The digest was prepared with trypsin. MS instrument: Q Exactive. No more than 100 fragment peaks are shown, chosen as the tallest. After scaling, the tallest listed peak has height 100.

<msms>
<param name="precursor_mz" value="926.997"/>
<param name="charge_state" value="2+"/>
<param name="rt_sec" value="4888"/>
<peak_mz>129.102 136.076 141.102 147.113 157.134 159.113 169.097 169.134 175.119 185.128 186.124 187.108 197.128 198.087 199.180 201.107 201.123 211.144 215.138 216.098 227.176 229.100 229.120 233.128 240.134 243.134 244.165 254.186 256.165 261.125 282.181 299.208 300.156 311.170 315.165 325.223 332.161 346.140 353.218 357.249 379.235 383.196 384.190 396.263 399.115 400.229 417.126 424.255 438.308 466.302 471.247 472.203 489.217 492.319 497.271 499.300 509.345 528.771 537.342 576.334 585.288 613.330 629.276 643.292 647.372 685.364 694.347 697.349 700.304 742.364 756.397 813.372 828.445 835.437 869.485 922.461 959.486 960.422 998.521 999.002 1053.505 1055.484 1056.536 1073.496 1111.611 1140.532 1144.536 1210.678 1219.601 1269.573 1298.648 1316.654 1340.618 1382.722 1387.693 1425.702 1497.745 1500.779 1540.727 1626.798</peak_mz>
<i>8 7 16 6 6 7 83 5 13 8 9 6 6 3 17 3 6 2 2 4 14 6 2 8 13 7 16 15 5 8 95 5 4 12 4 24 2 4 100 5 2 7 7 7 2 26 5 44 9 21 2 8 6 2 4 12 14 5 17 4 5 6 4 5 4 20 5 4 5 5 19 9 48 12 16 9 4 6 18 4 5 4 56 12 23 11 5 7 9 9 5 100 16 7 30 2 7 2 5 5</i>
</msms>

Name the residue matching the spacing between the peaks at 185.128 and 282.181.
Observed 97.053, residue mass 97.053, matched to proline (P).

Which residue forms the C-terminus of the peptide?
Lysine, i.e. K.

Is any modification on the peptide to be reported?
No, there is none to report.

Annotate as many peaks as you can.
  129.102 y1-H2O
  136.076 imm(Y)
  141.102 int(PA-CO)
  147.113 y1
  157.134 a2
  169.097 int(PA)
  185.128 b2
  201.107 int(PM-CO)
  201.123 int(DL-CO)
  211.144 int(LP)
  229.100 int(PM)
  229.120 int(DL)
  233.128 int(PY-CO)
  244.165 y2
  254.186 a3
  256.165 int(AIA)
  261.125 int(PY)
  282.181 b3
  325.223 a4
  332.161 int(APY)
  353.218 b4
  357.249 y3
  438.308 a5
  466.302 b5
  472.203 int(PGTTD)
  489.217 int(PYPM)
  509.345 a6
  528.771 y10++
  537.342 b6
  585.288 int(PGTTDL)
  613.330 int(PAIAPY)
  643.292 int(PYPMPG)
  694.347 y13++
  828.445 y8
  959.486 y9
  1056.536 y10
  1219.601 y11
  1298.648 y12-H2O
  1316.654 y12
  1387.693 y13
  1500.779 y14

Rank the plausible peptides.
- ALPAIAPYPMPGTTDLPK	very strong, 99%
Probably co-isolated: SVQSLAESMSGMASQTLK, charge 2, m/z 927.95; its peaks: b2 187.108, b3 315.165, y5 576.334, y6 647.372, y8 835.437, y9 922.461, y10 1053.505, y11 1140.532, y12 1269.573, y13 1340.618, y15 1540.727